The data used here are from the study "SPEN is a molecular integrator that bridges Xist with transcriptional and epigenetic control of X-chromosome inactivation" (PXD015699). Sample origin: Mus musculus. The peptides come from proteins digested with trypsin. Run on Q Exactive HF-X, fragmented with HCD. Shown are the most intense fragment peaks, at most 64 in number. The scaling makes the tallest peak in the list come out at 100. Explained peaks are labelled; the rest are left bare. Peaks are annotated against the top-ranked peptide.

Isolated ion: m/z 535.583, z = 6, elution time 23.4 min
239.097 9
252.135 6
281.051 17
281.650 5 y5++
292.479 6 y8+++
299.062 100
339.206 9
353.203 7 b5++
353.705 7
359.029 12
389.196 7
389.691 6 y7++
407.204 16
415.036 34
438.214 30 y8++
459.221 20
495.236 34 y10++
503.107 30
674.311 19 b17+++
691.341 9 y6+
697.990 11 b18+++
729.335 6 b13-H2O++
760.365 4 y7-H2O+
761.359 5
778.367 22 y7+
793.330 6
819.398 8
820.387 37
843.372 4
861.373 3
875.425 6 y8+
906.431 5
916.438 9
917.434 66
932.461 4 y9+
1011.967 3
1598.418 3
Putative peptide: KRPWHDGSGTSEHREMEAQGGPSEDRGSK
Estimated probability: 90%
Modifications: none
Formula: C130H202N46O48S
Monoisotopic mass: 3207.4500 Da
Intensity explained: 29%
Cleavages seen: 9 of 28
Protein match: pre-mRNA 3' end processing protein WDR33 (Wdr33, Q8K4P0)
Residues: 1226-1254
Taxon: Mus musculus